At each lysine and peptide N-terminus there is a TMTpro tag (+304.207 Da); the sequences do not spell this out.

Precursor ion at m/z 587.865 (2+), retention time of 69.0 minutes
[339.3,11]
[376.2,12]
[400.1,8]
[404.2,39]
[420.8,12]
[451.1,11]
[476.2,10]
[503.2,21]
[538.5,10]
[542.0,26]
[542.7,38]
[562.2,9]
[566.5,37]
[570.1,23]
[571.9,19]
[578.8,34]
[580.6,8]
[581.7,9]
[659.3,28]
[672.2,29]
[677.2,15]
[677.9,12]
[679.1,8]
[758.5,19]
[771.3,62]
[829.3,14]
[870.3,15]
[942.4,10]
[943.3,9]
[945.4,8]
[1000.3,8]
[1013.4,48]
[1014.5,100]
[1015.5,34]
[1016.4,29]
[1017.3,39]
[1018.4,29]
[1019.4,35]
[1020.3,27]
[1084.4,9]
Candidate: VVGVVAGGGR
Assignment confidence: 99%
Other possibilities: -
Elemental formula: C45[13C]7H92N14[15N]2O14; Intensity explained: 29%; Backbone bonds with an ion: 5 of 9; Source protein: Large ribosomal subunit protein uL2 (RPL8, P62917); Protein positions: 165-174; Organism: Homo sapiens; Measured neutral mass: 1173.715 Da; Cleavage: one end was not made by the enzyme
Identified fragments:
[339.3,11] "?"
[376.2,12] "a1+"
[400.1,8] "y5-NH3+"
[404.2,39] "b1+"
[420.8,12] "?"
[451.1,11] "?"
[476.2,10] "?"
[503.2,21] "b2+"
[538.5,10] "?"
[542.0,26] "?"
[542.7,38] "?"
[562.2,9] "?"
[566.5,37] "?"
[570.1,23] "?"
[571.9,19] "?"
[578.8,34] "prec-H2O++"
[580.6,8] "?"
[581.7,9] "?"
[659.3,28] "b4+"
[672.2,29] "y8+"
[677.2,15] "?"
[677.9,12] "?"
[679.1,8] "?"
[758.5,19] "b5+"
[771.3,62] "y9+"
[829.3,14] "b6+"
[870.3,15] "?"
[942.4,10] "?"
[943.3,9] "?"
[945.4,8] "?"
[1000.3,8] "?"
[1013.4,48] "?"
[1014.5,100] "?"
[1015.5,34] "?"
[1016.4,29] "?"
[1017.3,39] "?"
[1018.4,29] "?"
[1019.4,35] "?"
[1020.3,27] "?"
[1084.4,9] "?"

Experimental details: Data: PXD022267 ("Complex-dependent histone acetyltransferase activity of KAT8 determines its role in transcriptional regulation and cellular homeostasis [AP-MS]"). The sample was taken from Homo sapiens. Recorded for this sample: strain: THP-1; material: cells, anti-FLAG immunoprecipitate; treatment: anti-FLAG pull-down; mixed bait: parental, FLAG-KANSL2, FLAG-KANSL3, FLAG-KAT8. Enzyme: trypsin. Peptides were fragmented with CID and the spectra were recorded on Orbitrap Fusion Lumos. Expect fragment mass errors of up to 0.5 m/z.